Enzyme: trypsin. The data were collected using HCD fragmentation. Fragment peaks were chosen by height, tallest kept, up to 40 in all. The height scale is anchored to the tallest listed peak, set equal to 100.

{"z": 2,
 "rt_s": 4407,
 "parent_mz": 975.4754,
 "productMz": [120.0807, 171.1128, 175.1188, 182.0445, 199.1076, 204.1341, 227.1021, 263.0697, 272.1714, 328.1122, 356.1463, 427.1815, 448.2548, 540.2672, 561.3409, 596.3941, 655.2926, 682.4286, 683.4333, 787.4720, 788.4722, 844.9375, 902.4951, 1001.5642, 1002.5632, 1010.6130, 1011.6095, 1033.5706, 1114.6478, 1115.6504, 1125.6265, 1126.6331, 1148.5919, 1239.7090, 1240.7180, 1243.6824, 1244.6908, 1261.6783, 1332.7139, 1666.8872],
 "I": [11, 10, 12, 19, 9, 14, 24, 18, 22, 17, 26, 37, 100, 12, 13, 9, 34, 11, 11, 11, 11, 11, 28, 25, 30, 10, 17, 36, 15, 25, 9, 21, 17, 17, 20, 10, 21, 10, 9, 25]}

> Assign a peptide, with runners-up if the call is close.
#1 DM[Oxidation]PEEALDPEFVIPFGK	90%

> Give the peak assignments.
448.25  y4
427.18  internal PEEA
1033.57  y9
655.29  internal PEEALD
356.15  internal PEE
263.07  b2
1148.59  y10
204.13  y2
561.34  y5
540.27  internal PEEAL
120.08  Imm-F
1261.68  y11
1243.68  y11-18
1332.71  y12

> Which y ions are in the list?
y2, y4, y5, y9, y10, y11 and y12.

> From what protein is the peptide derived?
Dipeptidyl peptidase 1 (Pdhb, A0A2B4RCF5), residues 212 to 228.

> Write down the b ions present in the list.
b2.

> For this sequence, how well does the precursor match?
Error +12.0 ppm vs. calculated m/z 975.4637.